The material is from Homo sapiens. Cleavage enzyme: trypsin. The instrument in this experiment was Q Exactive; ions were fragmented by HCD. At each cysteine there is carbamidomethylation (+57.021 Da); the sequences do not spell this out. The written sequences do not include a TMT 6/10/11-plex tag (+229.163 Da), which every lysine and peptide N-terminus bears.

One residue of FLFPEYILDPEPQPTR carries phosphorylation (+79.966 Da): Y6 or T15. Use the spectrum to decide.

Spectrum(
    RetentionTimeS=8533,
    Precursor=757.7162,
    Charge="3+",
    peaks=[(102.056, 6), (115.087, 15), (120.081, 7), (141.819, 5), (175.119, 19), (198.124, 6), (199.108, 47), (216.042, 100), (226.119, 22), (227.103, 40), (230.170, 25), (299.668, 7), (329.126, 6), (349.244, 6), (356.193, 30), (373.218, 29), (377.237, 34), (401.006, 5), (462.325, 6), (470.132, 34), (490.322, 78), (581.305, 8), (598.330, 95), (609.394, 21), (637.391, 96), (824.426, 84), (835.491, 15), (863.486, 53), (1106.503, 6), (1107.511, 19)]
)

The residue carrying it is Y6: FLFPEY(+79.97)ILDPEPQPTR. For y3 at 373.218, y5 at 598.330 and y7 at 824.426, Y6 gives a match and placement on T15 gives none.

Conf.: confident
Fragment annotation:
  102.056 E immonium
  120.081 F immonium
  175.119 y1
  198.124 int. PQ-CO
  199.108 int. PT
  216.042 Y(ph) immonium
  226.119 int. PQ
  227.103 int. PE
  230.170 cleaved tag
  299.668 y5 2+
  349.244 a1
  356.193 y3-NH3
  373.218 y3
  377.237 b1
  462.325 a2
  470.132 int. PEY(+79.97)
  490.322 b2
  581.305 y5-NH3
  598.330 y5
  609.394 a3
  637.391 b3
  824.426 y7
  835.491 a5
  863.486 b5